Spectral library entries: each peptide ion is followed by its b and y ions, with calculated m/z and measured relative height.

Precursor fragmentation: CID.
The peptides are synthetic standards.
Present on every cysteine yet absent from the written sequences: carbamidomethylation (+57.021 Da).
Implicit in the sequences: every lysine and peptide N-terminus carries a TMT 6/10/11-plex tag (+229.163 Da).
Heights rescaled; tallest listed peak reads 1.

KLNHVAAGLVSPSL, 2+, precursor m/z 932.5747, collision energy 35
316.187 = 0.05 y3, 403.219 = 0.05 y4, 502.287 = 0.01 y5, 582.822 = 0.01 y12^2, 587.428 = 0.08 b1
596.882 = 0.27 b7^2, 615.371 = 0.02 y6, 625.393 = 0.76 b8^2, 672.393 = 0.05 y7, 681.935 = 1.00 b9^2
700.512 = 0.06 b2, 731.469 = 0.82 b10^2, 743.430 = 0.06 y8, 774.985 = 0.89 b11^2, 814.467 = 0.11 y9
823.511 = 0.05 b12^2, 867.027 = 0.64 b13^2, 913.535 = 0.03 y10, 951.614 = 0.09 b4, 1050.682 = 0.20 b5
1121.719 = 0.11 b6, 1164.637 = 0.01 y12, 1192.757 = 0.14 b7, 1249.778 = 0.03 b8, 1277.721 = 0.01 y13
1362.862 = 0.08 b9, 1461.931 = 0.11 b10, 1548.963 = 0.05 b11

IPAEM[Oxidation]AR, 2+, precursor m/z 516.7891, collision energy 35
175.119 = 0.20 y1, 343.254 = 0.80 b1, 393.191 = 0.10 y3, 640.387 = 0.20 b4, 690.324 = 1.00 y6
858.459 = 0.10 b6

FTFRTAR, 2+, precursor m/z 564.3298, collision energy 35
175.119 = 0.33 y1, 347.204 = 0.17 y3, 376.214 = 0.33 y6^2, 377.239 = 0.33 b1, 391.232 = 0.33 b4^2
441.755 = 0.17 b5^2, 477.274 = 1.00 b6^2, 478.286 = 0.50 b2, 503.305 = 0.17 y4, 625.355 = 0.17 b3
751.421 = 0.33 y6, 781.456 = 0.33 b4, 953.541 = 0.83 b6